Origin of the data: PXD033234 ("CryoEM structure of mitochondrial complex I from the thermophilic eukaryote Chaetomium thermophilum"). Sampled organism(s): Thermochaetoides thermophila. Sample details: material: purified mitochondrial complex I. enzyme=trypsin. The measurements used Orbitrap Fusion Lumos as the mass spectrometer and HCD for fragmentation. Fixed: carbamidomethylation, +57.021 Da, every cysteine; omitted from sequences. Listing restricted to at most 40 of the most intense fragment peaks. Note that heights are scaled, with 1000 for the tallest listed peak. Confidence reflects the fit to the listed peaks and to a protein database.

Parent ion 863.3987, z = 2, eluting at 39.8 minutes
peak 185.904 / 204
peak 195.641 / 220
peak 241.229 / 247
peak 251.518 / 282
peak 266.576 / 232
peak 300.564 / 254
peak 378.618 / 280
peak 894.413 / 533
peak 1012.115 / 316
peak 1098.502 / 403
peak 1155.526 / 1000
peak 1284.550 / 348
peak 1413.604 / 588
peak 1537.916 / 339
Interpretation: ALQEEGGFSGPAMFER, probability 90%
Formula: C75H112N20O25S
Monoisotopic mass: 1724.7828 Da
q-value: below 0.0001
From protein: Putative dihydroorotate protein (CTHT_0037330, G0S7X5)
Position in protein: 389-404
Taxon: Chaetomium thermophilum
Residues whose order the peaks leave open: A1-Q3, G7-F8, S9-R16
Assigned peaks:
y8	894.413
y10	1098.502
y11	1155.526
y13	1413.604